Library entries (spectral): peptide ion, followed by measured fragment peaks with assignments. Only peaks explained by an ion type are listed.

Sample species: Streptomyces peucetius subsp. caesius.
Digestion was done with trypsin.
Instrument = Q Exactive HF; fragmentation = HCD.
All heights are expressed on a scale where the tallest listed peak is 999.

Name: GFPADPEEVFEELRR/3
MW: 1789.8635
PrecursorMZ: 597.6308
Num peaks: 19
141.102 176 PA-28 internal
169.097 125 PA internal
175.119 196 y1
177.102 272 a2
205.101 26 b2
227.102 40 PE internal
284.123 150 PAD internal
356.145 79 PEE internal
425.238 56 y6^2
455.214 44 PEEV internal
474.763 50 y7^2
539.299 56 y8^2
643.823 38 y10-17^2
644.326 39 y10-17^2 isotope
652.336 999 y10^2
709.844 89 y11^2
745.373 132 y12^2
793.895 72 y13^2
794.397 86 y13^2 isotope
Match confidence: 99%

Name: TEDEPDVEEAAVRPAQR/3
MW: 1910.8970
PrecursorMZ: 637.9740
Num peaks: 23
158.093 66 y1-17
169.097 60 PA internal
175.119 213 y1
203.103 510 a2
213.087 152 b2-18
217.081 64 ED-28 internal
231.098 368 b2
245.077 158 ED internal
328.112 66 b3-18
346.127 238 b3
358.163 58 VEE internal
434.759 112 y8^2
471.269 145 y4
499.282 105 y9^2
554.797 57 y10-18^2
563.803 105 y10^2
613.336 271 y11^2
670.845 115 y12^2
710.857 56 y13-17^2
719.377 999 y13^2
774.891 102 y14-18^2
783.898 172 y14^2
841.411 315 y15^2
Match confidence: 99%

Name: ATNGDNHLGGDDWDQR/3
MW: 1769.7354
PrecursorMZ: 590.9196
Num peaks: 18
145.097 303 a2
155.081 81 b2-18
159.092 94 Imm-W
173.093 205 b2
175.119 212 y1
252.108 81 NH internal
286.151 160 y2-17
294.133 62 y4-17^2
303.177 999 y2
418.201 64 y3
424.156 63 GDNH internal
604.284 222 y4
719.308 172 y5
799.837 88 y14^2
834.335 57 y6
891.367 96 y7
948.383 715 y8
1061.459 250 y9
Match confidence: 99%

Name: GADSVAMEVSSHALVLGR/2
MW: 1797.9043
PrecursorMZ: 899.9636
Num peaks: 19
169.097 152 SV-18 internal
175.119 401 y1
187.106 160 SV internal
232.140 251 y2
244.092 234 b3
313.114 328 b4-18
331.125 188 b4
345.225 280 y3
412.179 189 b5-18
444.293 292 y4
483.220 172 b6-18
557.379 200 y5
765.472 194 y7
852.506 317 y8
939.533 847 y9
1038.608 800 y10
1167.648 808 y11
1298.699 690 y12
1369.732 999 y13
Match confidence: 99%

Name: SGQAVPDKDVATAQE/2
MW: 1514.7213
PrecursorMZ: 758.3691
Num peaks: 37
130.050 77 y1-18
143.118 45 AV-28 internal
145.061 121 b2
145.097 57 AT-28 internal
148.060 44 y1
171.112 69 AV internal
173.092 89 AT internal
186.087 80 GQ internal
200.103 248 QA internal
213.087 47 PD internal
244.130 51 DK internal
257.124 55 GQA internal
258.109 539 y2-18
259.091 327 y2-17
273.119 598 b3
276.120 205 y2
299.170 53 QAV internal
316.162 105 a4
326.146 92 b4-18
327.129 96 b4-17
330.129 85 y3-17
341.182 141 PDK internal
344.157 999 b4
347.156 48 y3
372.189 50 ATAQ internal
415.231 200 a5
425.215 113 b5-18
426.199 99 b5-17
443.225 284 b5
456.207 90 PDKD internal
555.279 204 PDKDV internal
626.315 455 PDKDVA internal
997.495 71 b10
1056.485 105 y10-17
1068.540 73 b11
1073.514 425 y10
1172.576 49 y11
Match confidence: 99%